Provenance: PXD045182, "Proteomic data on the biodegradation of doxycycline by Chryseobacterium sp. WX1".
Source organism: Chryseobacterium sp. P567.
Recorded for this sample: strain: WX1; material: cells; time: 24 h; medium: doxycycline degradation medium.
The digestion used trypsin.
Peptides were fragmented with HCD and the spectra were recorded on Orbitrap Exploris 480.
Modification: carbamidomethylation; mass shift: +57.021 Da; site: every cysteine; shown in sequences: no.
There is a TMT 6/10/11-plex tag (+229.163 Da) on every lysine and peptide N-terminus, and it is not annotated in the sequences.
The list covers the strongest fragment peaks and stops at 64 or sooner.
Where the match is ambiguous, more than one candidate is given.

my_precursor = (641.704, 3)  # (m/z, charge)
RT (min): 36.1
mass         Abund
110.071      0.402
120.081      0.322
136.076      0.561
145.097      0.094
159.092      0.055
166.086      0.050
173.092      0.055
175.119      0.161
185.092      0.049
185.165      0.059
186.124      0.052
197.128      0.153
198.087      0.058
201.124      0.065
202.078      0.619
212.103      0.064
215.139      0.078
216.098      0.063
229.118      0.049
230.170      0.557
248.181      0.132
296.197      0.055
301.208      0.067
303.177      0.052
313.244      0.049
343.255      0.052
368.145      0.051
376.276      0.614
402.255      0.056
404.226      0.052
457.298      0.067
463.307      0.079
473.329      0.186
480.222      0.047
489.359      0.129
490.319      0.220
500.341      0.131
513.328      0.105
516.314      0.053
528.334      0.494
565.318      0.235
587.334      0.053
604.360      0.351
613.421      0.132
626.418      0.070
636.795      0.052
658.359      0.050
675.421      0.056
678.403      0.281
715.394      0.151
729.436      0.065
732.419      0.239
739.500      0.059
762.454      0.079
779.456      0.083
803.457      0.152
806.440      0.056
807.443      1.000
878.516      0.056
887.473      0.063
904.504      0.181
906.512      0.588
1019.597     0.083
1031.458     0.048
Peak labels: 376.276 [y1], 490.319 [y2], 604.360 [y3], 732.419 [y4], 803.457 [y5], 904.504 [y6], 301.208 [b1], 402.255 [b2], 565.318 [b3], 678.403 [b4], 807.443 [b5], 906.512 [b6], 1019.597 [b7], 587.334 [y3-NH3], 715.394 [y4-NH3], 887.473 [y6-NH3], 878.516 [a6], 145.097 [int(TA-CO)], 173.092 [int(TA)], 197.128 [int(IT-H2O)], 201.124 [int(EV-CO)], 215.139 [int(IT)], 229.118 [int(EV)], 136.076 [Imm-Y], 230.170 [whole tag]
Leading candidate: ATYLEVITAQNNK, high
Modified residues: only the fixed ones | Monoisotopic mass: 1922.0879 Da | Cleavages seen: 12 of 12 | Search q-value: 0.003 | Precursor neutral mass: 1922.090 Da | Cleavage: one end was not made by the enzyme